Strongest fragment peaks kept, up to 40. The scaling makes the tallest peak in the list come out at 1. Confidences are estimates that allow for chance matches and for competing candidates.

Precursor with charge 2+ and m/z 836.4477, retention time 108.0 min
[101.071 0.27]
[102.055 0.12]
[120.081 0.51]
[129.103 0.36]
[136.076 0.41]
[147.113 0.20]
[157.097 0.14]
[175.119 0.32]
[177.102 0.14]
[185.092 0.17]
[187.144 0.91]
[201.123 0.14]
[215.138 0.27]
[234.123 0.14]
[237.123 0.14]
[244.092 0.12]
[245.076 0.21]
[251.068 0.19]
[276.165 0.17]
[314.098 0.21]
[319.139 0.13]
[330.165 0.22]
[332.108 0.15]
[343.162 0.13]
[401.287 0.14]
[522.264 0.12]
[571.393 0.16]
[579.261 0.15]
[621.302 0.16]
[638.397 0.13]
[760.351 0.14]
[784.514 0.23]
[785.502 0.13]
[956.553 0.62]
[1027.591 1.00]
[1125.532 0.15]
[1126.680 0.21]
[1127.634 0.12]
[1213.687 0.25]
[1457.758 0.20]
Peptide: TLDESVAGDNVGILLR [near certain]
Formula: C71H122N20O26; Monoisotopic mass: 1670.8839 Da; Intensity explained: 57%; Source protein: Elongation factor Tu, chloroplastic (tufA, P56292); Location: 275-290; Species: Chlorella vulgaris; Observed mass: 1670.881 Da
Assignments: [(102.06, "E immonium"), (129.10, "VG-CO internal"), (157.10, "VG internal"), (175.12, "y1"), (187.14, "a2"), (215.14, "b2"), (244.09, "AGD internal"), (245.08, "DE internal"), (314.10, "DES-H2O internal"), (330.17, "b3"), (332.11, "DES internal"), (343.16, "VAGD internal"), (401.29, "y3"), (571.39, "y5"), (956.55, "y9"), (1027.59, "y10"), (1213.69, "y12"), (1457.76, "y14")]

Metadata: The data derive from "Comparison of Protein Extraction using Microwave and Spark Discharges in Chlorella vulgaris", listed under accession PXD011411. In terms of species, the sample is from Chlorella vulgaris. Proteins were proteolysed with trypsin. Fragmentation: HCD; instrument: Q Exactive.